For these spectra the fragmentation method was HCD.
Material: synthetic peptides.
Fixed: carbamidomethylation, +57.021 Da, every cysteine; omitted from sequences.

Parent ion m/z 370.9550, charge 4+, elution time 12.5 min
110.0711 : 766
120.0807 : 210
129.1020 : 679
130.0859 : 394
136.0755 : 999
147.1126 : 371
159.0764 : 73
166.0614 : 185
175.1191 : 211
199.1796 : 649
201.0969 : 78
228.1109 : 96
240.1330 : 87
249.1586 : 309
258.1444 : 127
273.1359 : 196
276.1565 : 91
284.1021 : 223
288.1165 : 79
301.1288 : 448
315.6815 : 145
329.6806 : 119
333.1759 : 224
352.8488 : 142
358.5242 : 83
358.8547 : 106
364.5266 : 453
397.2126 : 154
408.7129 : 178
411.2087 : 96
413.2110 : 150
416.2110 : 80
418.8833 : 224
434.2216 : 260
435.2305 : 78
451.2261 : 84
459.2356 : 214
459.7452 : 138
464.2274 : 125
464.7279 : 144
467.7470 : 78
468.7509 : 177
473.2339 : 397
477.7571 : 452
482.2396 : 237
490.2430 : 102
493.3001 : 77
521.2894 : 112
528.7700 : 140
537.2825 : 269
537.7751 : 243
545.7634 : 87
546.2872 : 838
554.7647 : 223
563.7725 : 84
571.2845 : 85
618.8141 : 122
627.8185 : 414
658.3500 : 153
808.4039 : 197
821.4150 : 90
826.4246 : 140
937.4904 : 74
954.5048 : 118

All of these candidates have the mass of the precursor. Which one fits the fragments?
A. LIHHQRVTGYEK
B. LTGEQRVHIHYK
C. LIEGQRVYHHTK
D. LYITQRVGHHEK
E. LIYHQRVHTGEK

Best fit: E
b and y ion matches: 4 for A, 1 for B, 3 for C, 5 for D and 11 for E.

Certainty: 99%
Peaks accounted for: 136.0755 immonium Y | 546.2872 y9(2+) | 110.0711 immonium H | 129.1020 y1-H2O | 199.1796 a2 | 364.5266 y9(3+) | 477.7571 y8(2+) | 301.1288 int YH | 627.8185 y10(2+) | 130.0859 y1-NH3 | 147.1126 y1 | 537.2825 y9-H2O(2+) | 434.2216 y4 | 537.7751 y9-NH3(2+) | 418.8833 y10(3+) | 333.1759 y3 | 273.1359 int YH-CO | 468.7509 y8-H2O(2+) | 258.1444 y2-H2O | 618.8141 y10-H2O(2+) | 954.5048 y8 | 521.2894 int HQRV | 276.1565 y2 | 571.2845 y5 | 416.2110 y4-H2O | 288.1165 int TGE | 937.4904 y8-NH3 | 159.0764 int TG